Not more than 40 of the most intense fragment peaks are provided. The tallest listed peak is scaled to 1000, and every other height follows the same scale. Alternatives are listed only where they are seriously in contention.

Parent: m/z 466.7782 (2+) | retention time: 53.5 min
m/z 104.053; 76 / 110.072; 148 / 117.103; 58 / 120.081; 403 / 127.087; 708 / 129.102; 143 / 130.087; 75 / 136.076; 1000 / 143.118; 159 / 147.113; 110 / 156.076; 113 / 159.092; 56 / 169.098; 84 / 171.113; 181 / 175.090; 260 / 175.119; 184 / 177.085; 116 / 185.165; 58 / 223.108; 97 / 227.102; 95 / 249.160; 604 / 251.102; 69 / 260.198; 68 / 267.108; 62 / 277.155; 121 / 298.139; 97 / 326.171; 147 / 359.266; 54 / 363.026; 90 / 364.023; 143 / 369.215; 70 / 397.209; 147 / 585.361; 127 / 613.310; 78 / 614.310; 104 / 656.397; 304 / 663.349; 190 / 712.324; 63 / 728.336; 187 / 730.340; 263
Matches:
  YIAPEVIK | 0.99
Modified residues: none | Molecular formula: C45H73N9O12 | Calculated mass: 931.5379 Da | Precursor mass error: +4.3 ppm | Explained intensity: 42% | Cleavages seen: 5 of 7 | Peptide ends: one end was not made by the enzyme
Ion assignments:
* 129.102 = y(1)-H2O
* 130.087 = y(1)-NH3
* 136.076 = immonium Y
* 147.113 = y(1)
* 249.160 = a(2)
* 260.198 = y(2)
* 277.155 = b(2)
* 298.139 = internal APE
* 326.171 = internal PEV
* 359.266 = y(3)
* 397.209 = internal APEV
* 585.361 = y(5)
* 656.397 = y(6)

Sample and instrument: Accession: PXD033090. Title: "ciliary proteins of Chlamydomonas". Biological source: Chlamydomonas reinhardtii. Cilia isolated by pH shock deciliation and sucrose gradient; RIPA lysis, acetone precipitation, reduction/alkylation, trypsin digestion in SDC; nano-LC C18 (EASY-nLC1200) on Q Exactive HF-X, DDA top 20 HCD; label-free quantification. Experimental condition: strain: 21gr (CC-1690, mt+); genotype: wild type; material: cilia. Digestion protease: trypsin. MS2 fragmentation method: HCD.